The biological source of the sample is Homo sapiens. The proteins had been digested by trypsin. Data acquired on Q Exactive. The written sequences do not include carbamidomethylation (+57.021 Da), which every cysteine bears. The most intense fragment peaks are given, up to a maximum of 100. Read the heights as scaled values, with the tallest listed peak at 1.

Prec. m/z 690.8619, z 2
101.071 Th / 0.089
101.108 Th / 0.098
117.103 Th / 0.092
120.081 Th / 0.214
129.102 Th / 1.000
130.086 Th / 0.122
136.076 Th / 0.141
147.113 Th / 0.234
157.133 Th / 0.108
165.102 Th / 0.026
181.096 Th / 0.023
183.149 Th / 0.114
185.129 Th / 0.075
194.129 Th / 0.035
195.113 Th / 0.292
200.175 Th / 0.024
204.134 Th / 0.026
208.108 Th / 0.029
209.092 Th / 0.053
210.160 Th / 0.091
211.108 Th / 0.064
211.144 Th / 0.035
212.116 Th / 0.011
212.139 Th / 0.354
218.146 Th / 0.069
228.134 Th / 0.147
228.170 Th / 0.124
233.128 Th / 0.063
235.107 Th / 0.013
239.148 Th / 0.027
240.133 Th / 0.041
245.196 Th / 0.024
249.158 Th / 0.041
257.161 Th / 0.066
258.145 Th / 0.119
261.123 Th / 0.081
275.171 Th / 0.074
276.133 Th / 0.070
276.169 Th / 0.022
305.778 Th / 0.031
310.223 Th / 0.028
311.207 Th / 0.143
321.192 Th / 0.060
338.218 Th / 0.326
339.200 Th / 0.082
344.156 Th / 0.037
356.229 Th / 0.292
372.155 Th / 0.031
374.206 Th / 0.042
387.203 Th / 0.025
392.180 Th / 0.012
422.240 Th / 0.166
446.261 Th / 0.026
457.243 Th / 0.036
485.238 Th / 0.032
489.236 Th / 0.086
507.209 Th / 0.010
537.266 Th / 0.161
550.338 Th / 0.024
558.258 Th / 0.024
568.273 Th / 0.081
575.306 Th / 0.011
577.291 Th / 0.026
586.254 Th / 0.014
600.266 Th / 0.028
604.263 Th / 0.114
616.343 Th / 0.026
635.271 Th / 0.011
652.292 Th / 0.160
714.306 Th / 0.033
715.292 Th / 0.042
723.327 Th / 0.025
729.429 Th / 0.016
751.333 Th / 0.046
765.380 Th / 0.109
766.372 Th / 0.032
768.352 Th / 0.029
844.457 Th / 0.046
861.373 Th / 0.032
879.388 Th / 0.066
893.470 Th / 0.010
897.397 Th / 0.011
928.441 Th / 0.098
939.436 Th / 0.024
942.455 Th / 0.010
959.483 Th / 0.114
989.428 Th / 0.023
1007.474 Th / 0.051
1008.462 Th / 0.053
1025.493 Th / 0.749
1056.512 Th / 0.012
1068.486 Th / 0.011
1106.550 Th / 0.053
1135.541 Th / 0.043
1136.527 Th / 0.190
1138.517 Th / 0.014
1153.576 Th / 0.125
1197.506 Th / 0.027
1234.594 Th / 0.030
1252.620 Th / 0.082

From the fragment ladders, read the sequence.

Precursor (2+) at m/z 690.8619: neutral mass 1379.709 Da.

We read the y series from the C-terminus, starting from water plus a proton (19.018):
y1 147.113: +128.095 = K
y2 275.171: +128.058 = Q
y3 422.240: +147.069 = F
y4 537.266: +115.026 = D
y5 652.292: +115.026 = D
y6 765.380: +113.088 = L/I
y7 928.441: +163.061 = Y
y8 1025.493: +97.052 = P
y10 1252.620: +227.127 = a gap, perhaps A + R, or L/I + N, or Q + V
Subtract the last y ion from the whole peptide (MH+): 128.10 = K

Beginning at a proton (1.007), read the b ions from the N-terminus:
b2 228.170: +227.163 = a gap, perhaps K + V
b3 356.229: +128.059 = Q
b5 616.343: +260.114 = a gap, perhaps L/I + M(+15.99), or P + Y
b6 729.429: +113.086 = L/I
b7 844.457: +115.028 = D
b8 959.483: +115.026 = D
b9 1106.550: +147.067 = F
From the last b ion to the whole peptide (MH+ - H2O): 256.16 = a gap, perhaps K + Q

The complement of y 1252.620 lies 99.07 from b 228.170: V

Match: KVQPYLDDFQK, calculated mass 1379.709 Da. The steps do not tell L from I, so the letters chosen there are not shown by the ladders.

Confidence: very strong, 99%
Assigned peaks: Q immonium at 101.071, a1 at 101.108, F immonium at 120.081, y1-H2O at 129.102, y1-NH3 at 130.086, Y immonium at 136.076, y1 at 147.113, a2 at 200.175, b2-H2O at 210.160, b2-NH3 at 211.144, internal-VQ at 228.134, b2 at 228.170, internal-PY-CO at 233.128, y2-H2O at 257.161, y2-NH3 at 258.145, internal-PY at 261.123, y2 at 275.171, internal-FQ at 276.133, b3-H2O at 338.218, b3-NH3 at 339.200, b3 at 356.229, internal-PYL at 374.206, internal-YLD at 392.180, y3 at 422.240, internal-PYLD at 489.236, internal-YLDD at 507.209, y4 at 537.266, y9-H2O++ at 568.273, internal-PYLDD at 604.263, b5 at 616.343, y5-NH3 at 635.271, y5 at 652.292, b6 at 729.429, internal-PYLDDF at 751.333, y6 at 765.380, b7 at 844.457, y7 at 928.441, b8-NH3 at 942.455, b8 at 959.483, y8-H2O at 1007.474, y8-NH3 at 1008.462, y8 at 1025.493, b9 at 1106.550, y9-H2O at 1135.541, y9-NH3 at 1136.527, y10 at 1252.620